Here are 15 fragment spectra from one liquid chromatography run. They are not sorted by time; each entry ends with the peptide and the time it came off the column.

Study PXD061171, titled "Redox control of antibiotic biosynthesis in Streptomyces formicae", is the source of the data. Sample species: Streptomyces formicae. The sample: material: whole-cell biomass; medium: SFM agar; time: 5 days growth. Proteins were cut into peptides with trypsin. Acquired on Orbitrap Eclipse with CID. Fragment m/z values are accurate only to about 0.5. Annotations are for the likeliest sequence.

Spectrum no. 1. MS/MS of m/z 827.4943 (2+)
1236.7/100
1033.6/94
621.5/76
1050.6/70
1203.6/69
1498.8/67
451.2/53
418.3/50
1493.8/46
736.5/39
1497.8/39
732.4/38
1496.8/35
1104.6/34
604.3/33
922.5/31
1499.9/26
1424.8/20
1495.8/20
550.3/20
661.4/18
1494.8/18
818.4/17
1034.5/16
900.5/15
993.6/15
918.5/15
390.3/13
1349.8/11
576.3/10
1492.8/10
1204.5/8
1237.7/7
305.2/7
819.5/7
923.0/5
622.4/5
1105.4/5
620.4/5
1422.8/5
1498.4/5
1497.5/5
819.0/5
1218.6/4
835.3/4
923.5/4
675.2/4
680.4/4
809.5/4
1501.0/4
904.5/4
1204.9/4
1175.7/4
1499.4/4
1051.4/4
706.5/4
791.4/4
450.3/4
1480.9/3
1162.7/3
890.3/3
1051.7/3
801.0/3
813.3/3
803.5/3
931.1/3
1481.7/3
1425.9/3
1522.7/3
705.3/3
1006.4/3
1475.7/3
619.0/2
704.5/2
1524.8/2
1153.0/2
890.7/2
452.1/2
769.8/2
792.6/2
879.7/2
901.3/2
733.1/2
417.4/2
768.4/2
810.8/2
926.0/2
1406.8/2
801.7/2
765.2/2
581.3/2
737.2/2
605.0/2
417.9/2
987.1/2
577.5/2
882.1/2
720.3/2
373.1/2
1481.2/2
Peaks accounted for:
390.3 a1
418.3 b1
451.2 y1
452.1 y1 isotope
550.3 y2
576.3 a2
604.3 b2
619.0 y9^2+
621.5 y3
622.4 y3 isotope
661.4 b3
732.4 b4
736.5 y4
791.4 a5
900.5 b6-H2O
904.5 y6-H2O
918.5 b6
922.5 y6
993.6 y7
1033.6 b7
1034.5 b7 isotope
1050.6 y8
1051.4 y8 isotope
1104.6 b8
1105.4 b8 isotope
1175.7 a9
1203.6 b9
1204.5 b9 isotope
1218.6 y9-H2O
1236.7 y9
1237.7 y9 isotope
Proposed peptide: (+304.21)-LWGASVDAVK(+304.21) [very strong]
Retention time: 79.9 min

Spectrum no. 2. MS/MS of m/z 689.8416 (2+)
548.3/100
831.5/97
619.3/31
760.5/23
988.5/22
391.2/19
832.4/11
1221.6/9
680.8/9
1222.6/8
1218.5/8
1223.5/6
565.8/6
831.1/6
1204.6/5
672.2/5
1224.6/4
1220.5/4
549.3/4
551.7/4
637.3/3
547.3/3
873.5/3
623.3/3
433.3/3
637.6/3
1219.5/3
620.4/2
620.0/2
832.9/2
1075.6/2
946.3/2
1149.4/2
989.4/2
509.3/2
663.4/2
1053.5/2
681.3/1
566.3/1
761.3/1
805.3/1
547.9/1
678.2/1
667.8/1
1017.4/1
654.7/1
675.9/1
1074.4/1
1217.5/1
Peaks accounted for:
391.2 y3
433.3 b2
548.3 b3
549.3 b3 isotope
619.3 y5
680.8 parent-H2O^2+
760.5 b5
761.3 b5 isotope
831.5 y7
832.4 y7 isotope
873.5 b6
946.3 y8
988.5 b7
989.4 b7 isotope
1075.6 b8
1204.6 b9
Proposed peptide: (+304.21)-GADPDLDSER [very strong]
Retention time: 42.4 min

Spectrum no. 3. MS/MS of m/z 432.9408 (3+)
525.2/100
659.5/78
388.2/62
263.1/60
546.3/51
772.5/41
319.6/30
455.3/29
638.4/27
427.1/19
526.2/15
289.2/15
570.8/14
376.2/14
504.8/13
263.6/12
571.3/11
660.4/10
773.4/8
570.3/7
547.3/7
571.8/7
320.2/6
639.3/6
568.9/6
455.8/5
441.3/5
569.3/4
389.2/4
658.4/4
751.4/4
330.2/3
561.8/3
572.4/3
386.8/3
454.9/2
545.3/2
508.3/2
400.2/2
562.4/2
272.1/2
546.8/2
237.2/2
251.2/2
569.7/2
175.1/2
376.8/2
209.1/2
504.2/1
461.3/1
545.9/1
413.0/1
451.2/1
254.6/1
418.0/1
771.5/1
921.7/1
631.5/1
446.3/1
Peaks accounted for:
263.1 y4^2+
272.1 y2-NH3
289.2 y2
319.6 y5^2+
330.2 b4^2+
376.2 b1 or y6^2+
386.8 b5^2+
388.2 y3
389.2 y3 isotope
427.1 parent-H2O^3+
455.3 b6^2+
504.8 b7^2+
525.2 y4
526.2 y4 isotope
546.3 b3
561.8 b8^2+
638.4 y5
639.3 y5 isotope
659.5 b4
660.4 b4 isotope
751.4 y6
772.5 b5
773.4 b5 isotope
Proposed peptide: (+304.21)-AGLLLHVNR [very strong]
Retention time: 60.8 min

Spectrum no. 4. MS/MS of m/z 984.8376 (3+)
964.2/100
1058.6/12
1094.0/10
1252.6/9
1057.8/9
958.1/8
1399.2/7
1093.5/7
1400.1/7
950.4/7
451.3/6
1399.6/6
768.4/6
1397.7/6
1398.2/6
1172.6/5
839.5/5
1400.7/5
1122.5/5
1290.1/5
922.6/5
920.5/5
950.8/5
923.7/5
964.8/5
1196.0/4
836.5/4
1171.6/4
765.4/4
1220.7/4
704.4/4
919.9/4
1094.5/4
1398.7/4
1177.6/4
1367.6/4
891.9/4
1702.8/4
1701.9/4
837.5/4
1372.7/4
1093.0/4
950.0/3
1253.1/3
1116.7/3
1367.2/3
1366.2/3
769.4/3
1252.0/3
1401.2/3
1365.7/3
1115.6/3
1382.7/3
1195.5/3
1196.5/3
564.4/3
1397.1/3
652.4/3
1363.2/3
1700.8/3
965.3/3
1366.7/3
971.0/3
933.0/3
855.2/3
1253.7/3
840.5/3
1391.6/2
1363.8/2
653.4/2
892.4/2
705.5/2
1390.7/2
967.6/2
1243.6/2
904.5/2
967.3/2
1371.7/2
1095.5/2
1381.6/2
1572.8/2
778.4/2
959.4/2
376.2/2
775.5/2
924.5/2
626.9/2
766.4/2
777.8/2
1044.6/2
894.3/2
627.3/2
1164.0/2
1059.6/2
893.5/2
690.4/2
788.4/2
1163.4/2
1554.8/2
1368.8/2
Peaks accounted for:
376.2 b1
451.3 y1
564.4 y2
652.4 b3
765.4 b4
766.4 b4 isotope
768.4 y4
769.4 y4 isotope
836.5 b5
839.5 y5
840.5 y5 isotope
1057.8 b16^2+
1058.6 y16^2+
1093.0 b17^2+
1115.6 y7
1171.6 b8
1252.6 y8
1371.7 b10
1381.6 y9
1700.8 b13
Proposed peptide: (+304.21)-AFEIAGYDAETVEHEFAGM(+15.99)LK(+304.21) [very strong]
Retention time: 99.0 min

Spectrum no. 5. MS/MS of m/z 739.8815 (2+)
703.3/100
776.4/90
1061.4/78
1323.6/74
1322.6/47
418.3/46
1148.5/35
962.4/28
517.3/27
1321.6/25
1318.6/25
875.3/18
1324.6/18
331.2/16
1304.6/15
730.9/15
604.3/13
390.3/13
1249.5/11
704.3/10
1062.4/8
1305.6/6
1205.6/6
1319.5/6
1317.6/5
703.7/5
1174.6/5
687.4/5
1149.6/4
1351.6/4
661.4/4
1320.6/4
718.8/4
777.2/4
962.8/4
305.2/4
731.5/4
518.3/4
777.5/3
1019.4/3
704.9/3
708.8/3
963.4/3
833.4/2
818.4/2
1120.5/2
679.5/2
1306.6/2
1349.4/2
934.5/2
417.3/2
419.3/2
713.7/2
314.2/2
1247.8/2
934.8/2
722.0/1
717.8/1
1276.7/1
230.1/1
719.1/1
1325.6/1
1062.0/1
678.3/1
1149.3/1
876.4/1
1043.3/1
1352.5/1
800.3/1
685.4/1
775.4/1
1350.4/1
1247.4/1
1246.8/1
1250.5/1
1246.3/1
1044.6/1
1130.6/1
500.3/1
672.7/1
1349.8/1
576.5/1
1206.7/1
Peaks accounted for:
331.2 y3
390.3 a1
418.3 b1
419.3 b1 isotope
517.3 y5
518.3 y5 isotope
604.3 b2
661.4 b3
703.3 y7
730.9 parent-H2O^2+
776.4 b4
818.4 y8
833.4 b5
875.3 y9
876.4 y9 isotope
962.4 b6
1019.4 b7
1061.4 y10
1120.5 a8
1148.5 b8
1205.6 b9
1206.7 b9 isotope
1304.6 b10
1305.6 b10 isotope
Proposed peptide: (+304.21)-IWGDGEGEGVR [very strong]
Retention time: 64.1 min

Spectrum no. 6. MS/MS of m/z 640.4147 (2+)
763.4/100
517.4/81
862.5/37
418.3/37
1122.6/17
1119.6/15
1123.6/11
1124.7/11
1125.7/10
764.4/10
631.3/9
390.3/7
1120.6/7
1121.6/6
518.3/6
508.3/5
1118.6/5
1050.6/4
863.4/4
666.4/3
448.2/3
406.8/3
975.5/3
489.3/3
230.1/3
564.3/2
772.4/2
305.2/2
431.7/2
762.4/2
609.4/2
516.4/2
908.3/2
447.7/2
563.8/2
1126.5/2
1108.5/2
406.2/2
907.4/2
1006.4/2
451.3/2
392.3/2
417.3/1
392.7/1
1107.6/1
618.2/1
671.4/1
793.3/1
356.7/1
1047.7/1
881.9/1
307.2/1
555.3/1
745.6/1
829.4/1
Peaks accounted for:
390.3 a1
418.3 b1
431.7 y6^2+
451.3 y1
489.3 a2
508.3 y2
517.4 b2
518.3 b2 isotope
609.4 y3
631.3 parent-H2O^2+
666.4 y4
671.4 b4
763.4 y5
764.4 y5 isotope
772.4 b5
829.4 b6
862.5 y6
863.4 y6 isotope
Proposed peptide: (+304.21)-IVPGTGK(+304.21) [very strong]
Retention time: 57.9 min

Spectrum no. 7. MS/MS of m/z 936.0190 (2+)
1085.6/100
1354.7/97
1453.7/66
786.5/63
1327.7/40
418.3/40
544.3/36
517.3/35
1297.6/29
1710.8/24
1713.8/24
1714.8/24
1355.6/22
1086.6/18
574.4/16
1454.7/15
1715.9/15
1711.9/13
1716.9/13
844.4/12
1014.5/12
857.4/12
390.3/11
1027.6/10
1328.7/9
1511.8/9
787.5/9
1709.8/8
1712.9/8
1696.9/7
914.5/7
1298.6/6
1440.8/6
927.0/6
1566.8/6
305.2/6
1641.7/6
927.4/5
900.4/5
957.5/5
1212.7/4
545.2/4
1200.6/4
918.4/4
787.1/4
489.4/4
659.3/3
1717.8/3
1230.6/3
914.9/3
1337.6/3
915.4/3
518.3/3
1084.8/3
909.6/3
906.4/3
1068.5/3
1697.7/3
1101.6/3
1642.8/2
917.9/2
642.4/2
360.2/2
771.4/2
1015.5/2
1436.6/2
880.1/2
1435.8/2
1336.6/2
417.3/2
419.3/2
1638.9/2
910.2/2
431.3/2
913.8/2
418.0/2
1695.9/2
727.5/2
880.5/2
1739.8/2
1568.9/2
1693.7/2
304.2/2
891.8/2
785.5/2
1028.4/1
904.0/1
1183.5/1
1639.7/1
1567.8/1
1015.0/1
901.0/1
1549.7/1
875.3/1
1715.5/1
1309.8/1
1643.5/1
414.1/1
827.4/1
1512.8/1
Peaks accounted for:
360.2 y3
390.3 a1
418.3 b1
419.3 b1 isotope
431.3 y4
489.4 a2
517.3 b2
518.3 b2 isotope
544.3 y5
545.2 y5 isotope
574.4 b3
642.4 y6-NH3
659.3 y6
786.5 b5
844.4 y8
857.4 b6
914.5 b7
927.0 parent-H2O^2+
957.5 y9
1014.5 y10
1027.6 b8
1028.4 b8 isotope
1068.5 y11-NH3
1084.8 b9
1085.6 y11
1086.6 y11 isotope
1200.6 y12
1212.7 b10
1297.6 y13
1298.6 y13 isotope
1327.7 b11
1328.7 b11 isotope
1336.6 y14-H2O
1337.6 y14-NH3
1354.7 y14
1355.6 y14 isotope
1435.8 y15-H2O
1436.6 y15-NH3
1440.8 b12
1453.7 y15
1454.7 y15 isotope
1511.8 b13
1512.8 b13 isotope
1696.9 b15
1697.7 b15 isotope
Proposed peptide: (+304.21)-LVGPDAGLGQDLAGQR [very strong]
Retention time: 71.7 min

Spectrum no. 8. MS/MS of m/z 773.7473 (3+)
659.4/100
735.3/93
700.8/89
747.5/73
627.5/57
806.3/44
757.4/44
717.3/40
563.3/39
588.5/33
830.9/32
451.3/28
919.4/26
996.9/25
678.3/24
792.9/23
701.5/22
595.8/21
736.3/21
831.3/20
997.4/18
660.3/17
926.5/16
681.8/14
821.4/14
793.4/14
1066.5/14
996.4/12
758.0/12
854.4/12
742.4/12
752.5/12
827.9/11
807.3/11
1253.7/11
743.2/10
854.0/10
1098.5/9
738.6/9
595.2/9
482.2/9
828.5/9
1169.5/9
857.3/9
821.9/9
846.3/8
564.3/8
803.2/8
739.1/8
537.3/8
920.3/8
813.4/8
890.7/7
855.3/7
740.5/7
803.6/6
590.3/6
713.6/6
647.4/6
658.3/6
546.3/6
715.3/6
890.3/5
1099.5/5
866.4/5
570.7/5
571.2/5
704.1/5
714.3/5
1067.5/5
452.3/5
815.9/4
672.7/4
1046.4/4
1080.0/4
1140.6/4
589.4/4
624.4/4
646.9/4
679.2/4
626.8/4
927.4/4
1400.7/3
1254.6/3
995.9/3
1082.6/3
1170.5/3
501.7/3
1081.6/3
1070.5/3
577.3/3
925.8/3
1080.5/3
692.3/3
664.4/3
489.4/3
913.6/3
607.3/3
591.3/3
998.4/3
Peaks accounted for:
489.4 b2
546.3 y4-NH3
563.3 y4
564.3 y4 isotope
588.5 b3
589.4 b3 isotope
590.3 y10^2+
627.5 b10^2+
659.4 b4
678.3 y5
679.2 y5 isotope
700.8 b11^2+
717.3 y6-H2O
735.3 y6
736.3 y6 isotope
757.4 b12^2+
792.9 b13^2+
806.3 y7
807.3 y7 isotope
813.4 b6
821.4 b14^2+
830.9 y15^2+
866.4 y16^2+
919.4 y8
920.3 y8 isotope
1066.5 y9
1067.5 y9 isotope
1140.6 b9
1253.7 b10
1254.6 b10 isotope
1400.7 b11
Proposed peptide: (+304.21)-ALVAPGPDDLFIAGDPYQR [very strong]
Retention time: 91.3 min

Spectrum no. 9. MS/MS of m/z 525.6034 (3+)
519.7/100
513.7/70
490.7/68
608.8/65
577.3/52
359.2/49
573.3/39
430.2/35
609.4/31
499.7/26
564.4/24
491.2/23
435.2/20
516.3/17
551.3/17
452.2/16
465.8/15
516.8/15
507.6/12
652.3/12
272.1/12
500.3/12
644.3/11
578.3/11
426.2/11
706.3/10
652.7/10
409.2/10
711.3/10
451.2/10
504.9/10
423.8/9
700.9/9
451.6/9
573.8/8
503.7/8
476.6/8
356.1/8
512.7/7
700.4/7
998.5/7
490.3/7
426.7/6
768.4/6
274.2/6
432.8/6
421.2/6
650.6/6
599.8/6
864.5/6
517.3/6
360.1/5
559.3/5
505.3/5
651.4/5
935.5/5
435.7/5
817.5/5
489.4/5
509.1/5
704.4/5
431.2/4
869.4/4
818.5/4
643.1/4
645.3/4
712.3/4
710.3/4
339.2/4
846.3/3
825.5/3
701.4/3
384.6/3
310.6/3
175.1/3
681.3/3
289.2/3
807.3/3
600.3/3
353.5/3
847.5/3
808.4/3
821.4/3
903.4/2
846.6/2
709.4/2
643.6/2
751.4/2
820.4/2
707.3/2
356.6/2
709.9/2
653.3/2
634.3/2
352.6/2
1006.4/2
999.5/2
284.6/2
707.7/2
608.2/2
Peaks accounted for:
175.1 y1
272.1 y2
289.2 y5^2+
359.2 y3
360.1 y3 isotope
423.8 y8-H2O^2+
426.2 b5-H2O^2+
430.2 y4
431.2 y4 isotope
435.2 b5^2+
452.2 b1
490.7 b6-H2O^2+
499.7 b6^2+
512.7 y9^2+
519.7 parent-H2O^3+
551.3 b2
564.4 b7-H2O^2+
573.3 b7^2+
577.3 y5
578.3 y5 isotope
608.8 b8^2+
652.3 b9^2+
700.9 b10^2+
706.3 y6
707.3 y6 isotope
711.3 b3
712.3 b3 isotope
768.4 b4
807.3 y7
869.4 b5
998.5 b6
999.5 b6 isotope
Proposed peptide: (+304.21)-FVC(+57.02)GTEFASPR [very strong]
Retention time: 68.0 min

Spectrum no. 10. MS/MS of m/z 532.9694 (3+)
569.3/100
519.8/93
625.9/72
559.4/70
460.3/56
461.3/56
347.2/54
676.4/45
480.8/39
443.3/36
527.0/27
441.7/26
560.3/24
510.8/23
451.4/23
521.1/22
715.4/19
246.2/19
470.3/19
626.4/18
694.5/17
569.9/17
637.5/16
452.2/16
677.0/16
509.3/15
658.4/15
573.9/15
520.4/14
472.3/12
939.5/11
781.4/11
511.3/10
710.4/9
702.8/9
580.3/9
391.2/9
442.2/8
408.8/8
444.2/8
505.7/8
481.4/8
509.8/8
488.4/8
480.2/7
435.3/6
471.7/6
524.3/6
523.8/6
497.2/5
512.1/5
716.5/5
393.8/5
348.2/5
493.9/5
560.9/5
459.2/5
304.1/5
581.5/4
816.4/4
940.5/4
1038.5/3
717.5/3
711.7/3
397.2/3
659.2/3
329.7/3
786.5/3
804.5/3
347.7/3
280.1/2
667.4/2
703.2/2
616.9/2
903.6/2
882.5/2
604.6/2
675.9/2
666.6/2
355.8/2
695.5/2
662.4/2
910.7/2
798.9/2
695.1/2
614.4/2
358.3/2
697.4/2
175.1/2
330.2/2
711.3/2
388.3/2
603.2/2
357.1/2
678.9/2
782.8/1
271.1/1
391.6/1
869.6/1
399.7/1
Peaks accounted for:
246.2 y2
329.7 y6^2+
347.2 y3
408.8 y8^2+
441.7 b5^2+
443.3 y4-NH3
460.3 y4
470.3 b6^2+
510.8 b7-H2O^2+
519.8 b7^2+
527.0 parent-H2O^3+
559.4 y5
560.3 y5 isotope
569.3 b8^2+
625.9 b9^2+
658.4 y6
676.4 b10^2+
702.8 b11-H2O^2+
710.4 b3
711.3 b3 isotope
715.4 y7
716.5 y7 isotope
781.4 b4
816.4 y8
882.5 b5
939.5 b6
940.5 b6 isotope
1038.5 b7
Proposed peptide: (+304.21)-EFEATGVVLTAR [very strong]
Retention time: 72.5 min

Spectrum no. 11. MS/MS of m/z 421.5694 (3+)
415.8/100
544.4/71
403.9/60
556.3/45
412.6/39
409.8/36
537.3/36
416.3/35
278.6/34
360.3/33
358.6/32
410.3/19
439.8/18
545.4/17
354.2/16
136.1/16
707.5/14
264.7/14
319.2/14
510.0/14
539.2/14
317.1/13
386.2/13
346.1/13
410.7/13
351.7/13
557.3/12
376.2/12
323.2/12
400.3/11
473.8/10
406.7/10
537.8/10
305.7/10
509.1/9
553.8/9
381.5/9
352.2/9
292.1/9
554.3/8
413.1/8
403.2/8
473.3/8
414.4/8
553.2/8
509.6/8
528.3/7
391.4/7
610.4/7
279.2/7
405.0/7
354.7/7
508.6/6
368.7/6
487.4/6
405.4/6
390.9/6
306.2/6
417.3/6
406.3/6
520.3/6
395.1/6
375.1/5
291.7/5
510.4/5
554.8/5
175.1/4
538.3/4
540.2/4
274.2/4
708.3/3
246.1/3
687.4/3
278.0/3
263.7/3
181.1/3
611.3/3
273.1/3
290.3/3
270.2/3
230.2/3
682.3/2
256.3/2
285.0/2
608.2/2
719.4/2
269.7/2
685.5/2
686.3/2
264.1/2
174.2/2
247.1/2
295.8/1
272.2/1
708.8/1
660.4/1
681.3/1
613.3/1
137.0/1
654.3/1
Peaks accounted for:
136.1 immonium Y
175.1 y1
246.1 y2
278.6 b2^2+
317.1 y3
354.2 y6^2+
360.3 b3^2+
415.8 parent-H2O^3+
416.3 y4
417.3 y4 isotope
473.8 b5^2+
539.2 b2-NH3
540.2 b2-NH3 isotope
544.4 y5
545.4 y5 isotope
556.3 b2
557.3 b2 isotope
707.5 y6
708.3 y6 isotope
719.4 b3
Proposed peptide: (+304.21)-NHYQVAAR [very strong]
Retention time: 33.2 min

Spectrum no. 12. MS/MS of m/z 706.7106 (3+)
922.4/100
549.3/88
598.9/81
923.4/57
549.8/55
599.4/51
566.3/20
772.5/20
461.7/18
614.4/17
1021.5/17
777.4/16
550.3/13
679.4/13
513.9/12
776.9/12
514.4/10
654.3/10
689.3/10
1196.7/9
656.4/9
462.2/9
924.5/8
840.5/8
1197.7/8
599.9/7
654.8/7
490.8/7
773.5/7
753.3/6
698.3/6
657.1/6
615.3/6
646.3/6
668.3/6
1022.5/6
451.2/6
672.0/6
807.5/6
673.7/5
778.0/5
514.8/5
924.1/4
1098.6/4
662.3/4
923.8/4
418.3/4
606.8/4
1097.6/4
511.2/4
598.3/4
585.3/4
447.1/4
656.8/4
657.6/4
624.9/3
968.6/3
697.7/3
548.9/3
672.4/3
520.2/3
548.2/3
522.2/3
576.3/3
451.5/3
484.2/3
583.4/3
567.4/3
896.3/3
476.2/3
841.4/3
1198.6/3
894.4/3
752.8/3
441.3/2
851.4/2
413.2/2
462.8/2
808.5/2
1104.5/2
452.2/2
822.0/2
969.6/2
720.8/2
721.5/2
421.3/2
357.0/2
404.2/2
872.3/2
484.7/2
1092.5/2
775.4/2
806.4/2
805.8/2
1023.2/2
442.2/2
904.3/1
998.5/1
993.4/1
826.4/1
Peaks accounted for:
418.3 b1
461.7 y8^2+
476.2 y4
511.2 y9^2+
513.9 b6^2+
549.3 b7^2+
598.9 b8^2+
614.4 b3
615.3 b3 isotope
662.3 y6
752.8 y13^2+
777.4 b11-H2O^2+
840.5 b5
841.4 b5 isotope
922.4 y8
923.4 y8 isotope
1021.5 y9
1022.5 y9 isotope
1092.5 y10
1097.6 b7
1196.7 b8
1197.7 b8 isotope
Proposed peptide: (+304.21)-IPVPEWAVPYDAETAR [very strong]
Retention time: 92.0 min

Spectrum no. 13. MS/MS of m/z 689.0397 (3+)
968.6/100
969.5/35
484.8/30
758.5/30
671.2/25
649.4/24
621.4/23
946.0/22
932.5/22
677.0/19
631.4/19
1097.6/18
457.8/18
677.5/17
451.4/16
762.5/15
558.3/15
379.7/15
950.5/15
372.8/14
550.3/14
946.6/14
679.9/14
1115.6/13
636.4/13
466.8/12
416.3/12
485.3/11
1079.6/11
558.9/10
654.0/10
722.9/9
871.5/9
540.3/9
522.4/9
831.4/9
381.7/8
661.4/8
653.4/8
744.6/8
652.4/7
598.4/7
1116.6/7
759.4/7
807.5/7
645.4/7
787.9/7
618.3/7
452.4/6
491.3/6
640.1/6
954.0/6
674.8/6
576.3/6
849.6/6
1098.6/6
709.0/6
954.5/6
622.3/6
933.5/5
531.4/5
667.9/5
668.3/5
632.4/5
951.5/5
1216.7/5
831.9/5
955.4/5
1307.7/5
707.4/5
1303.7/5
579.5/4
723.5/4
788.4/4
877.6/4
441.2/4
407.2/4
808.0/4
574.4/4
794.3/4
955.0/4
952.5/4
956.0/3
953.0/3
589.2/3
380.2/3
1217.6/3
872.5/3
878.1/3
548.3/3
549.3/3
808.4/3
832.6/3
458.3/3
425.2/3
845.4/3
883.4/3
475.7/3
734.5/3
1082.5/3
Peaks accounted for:
379.7 y6^2+
484.8 y8^2+
491.3 b2
540.3 b8-H2O^2+
548.3 b3
550.3 y4
558.3 y9^2+
621.4 y5
622.3 y5 isotope
631.4 b4-H2O
632.4 b4-H2O isotope
649.4 b4
652.4 y11^2+
709.0 y12^2+
722.9 b11^2+
758.5 y6 or b12^2+
762.5 b5
787.9 y14^2+
831.9 b13^2+
845.4 y15^2+
849.6 b6
871.5 y7
872.5 y7 isotope
932.5 b7-H2O
933.5 b7-H2O isotope
946.0 b15^2+
950.5 b7
968.6 y8
969.5 y8 isotope
1079.6 b8-H2O
1097.6 b8
1115.6 y9
1116.6 y9 isotope
1216.7 y10
1217.6 y10 isotope
1303.7 y11
1307.7 b10
Proposed peptide: (+304.21)-ADGTLSTFPLHAFLDR [very strong]
Retention time: 92.5 min

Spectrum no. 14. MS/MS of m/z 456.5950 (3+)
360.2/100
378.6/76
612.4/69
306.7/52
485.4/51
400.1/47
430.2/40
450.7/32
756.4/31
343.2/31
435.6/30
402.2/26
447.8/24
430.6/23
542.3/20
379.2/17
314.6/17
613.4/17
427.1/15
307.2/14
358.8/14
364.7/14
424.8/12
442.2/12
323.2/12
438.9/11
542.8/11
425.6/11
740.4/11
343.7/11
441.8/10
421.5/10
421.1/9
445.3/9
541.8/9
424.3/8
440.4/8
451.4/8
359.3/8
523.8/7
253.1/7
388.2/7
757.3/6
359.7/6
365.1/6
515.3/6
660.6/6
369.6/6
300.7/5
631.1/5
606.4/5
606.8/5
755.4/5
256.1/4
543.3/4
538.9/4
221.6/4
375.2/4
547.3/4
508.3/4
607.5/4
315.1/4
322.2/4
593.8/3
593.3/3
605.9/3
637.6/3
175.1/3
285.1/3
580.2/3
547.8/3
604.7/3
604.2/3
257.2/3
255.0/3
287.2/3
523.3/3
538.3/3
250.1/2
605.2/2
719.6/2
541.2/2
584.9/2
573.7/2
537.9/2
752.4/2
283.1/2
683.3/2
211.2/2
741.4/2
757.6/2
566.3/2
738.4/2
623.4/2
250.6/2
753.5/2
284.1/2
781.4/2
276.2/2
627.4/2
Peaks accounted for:
175.1 y1
306.7 y6^2+
314.6 b3^2+
343.2 b4^2+
378.6 b5^2+
402.2 y4
427.1 b6^2+
435.6 y9^2+
442.2 b1
450.7 parent-H2O^3+
515.3 y5
612.4 y6
613.4 y6 isotope
683.3 y7
740.4 y8
741.4 y8 isotope
756.4 b5
757.3 b5 isotope
Proposed peptide: (+304.21)-HGEGAPLGAVR [very strong]
Retention time: 43.0 min

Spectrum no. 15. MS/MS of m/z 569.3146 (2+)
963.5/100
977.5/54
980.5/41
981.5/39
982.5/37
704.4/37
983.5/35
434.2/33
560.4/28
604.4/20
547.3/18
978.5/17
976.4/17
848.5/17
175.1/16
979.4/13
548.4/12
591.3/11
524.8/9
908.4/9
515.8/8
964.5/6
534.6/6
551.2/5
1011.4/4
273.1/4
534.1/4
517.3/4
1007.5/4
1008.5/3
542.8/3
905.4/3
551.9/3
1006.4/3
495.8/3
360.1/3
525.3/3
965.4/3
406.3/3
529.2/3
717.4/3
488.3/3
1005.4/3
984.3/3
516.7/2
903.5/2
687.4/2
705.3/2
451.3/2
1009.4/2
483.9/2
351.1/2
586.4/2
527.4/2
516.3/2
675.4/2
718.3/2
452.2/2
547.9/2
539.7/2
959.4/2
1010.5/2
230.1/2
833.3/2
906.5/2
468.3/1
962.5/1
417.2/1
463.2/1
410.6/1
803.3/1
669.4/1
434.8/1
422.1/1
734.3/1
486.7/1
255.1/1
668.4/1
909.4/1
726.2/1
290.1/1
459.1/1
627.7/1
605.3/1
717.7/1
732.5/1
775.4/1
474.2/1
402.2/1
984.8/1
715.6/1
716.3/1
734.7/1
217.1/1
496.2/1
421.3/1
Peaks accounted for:
175.1 y1
273.1 y2-NH3
406.3 a1
434.2 b1
517.3 y4-NH3
547.3 b2
560.4 parent-H2O^2+
591.3 y5
604.4 b3
605.3 b3 isotope
687.4 y6-NH3
704.4 y6
705.3 y6 isotope
848.5 b5
963.5 b6
964.5 b6 isotope
Proposed peptide: (+304.21)-ELGPFDR [very strong]
Retention time: 62.9 min